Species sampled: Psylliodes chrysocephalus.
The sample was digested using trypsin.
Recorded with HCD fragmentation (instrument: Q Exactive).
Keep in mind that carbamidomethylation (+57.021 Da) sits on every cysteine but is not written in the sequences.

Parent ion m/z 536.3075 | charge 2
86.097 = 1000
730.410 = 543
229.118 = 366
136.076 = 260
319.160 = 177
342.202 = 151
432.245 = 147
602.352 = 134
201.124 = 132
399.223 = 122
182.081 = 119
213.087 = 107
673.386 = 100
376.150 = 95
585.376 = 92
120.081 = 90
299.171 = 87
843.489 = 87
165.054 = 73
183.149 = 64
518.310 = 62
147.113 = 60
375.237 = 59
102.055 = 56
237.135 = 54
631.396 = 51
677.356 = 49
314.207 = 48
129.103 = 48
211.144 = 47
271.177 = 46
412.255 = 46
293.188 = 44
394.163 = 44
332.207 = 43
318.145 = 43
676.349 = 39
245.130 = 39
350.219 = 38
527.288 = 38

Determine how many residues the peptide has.
It contains 11 residues.

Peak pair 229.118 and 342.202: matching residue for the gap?
The peaks are 113.084 apart, matching leucine or isoleucine (L/I) with residue mass 113.084.

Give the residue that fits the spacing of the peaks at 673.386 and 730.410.
The separation is 57.024, consistent with glycine (G) at residue mass 57.021.

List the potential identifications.
LDLGAGGELVK
Est. probability: 99%

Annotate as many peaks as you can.
immonium L/I = 86.097, y8 = 730.410, b2 = 229.118, b3 = 342.202, y6 = 602.352, a2 = 201.124, b4 = 399.223, y7 = 673.386, int(LGAG) = 299.171, y9 = 843.489, y1 = 147.113, immonium E = 102.055, a3 = 314.207, y1-H2O = 129.103

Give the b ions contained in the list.
b2, b3 and b4.

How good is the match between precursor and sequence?
Theoretical m/z 536.3059; mass error +3.1 ppm.

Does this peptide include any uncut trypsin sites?
No.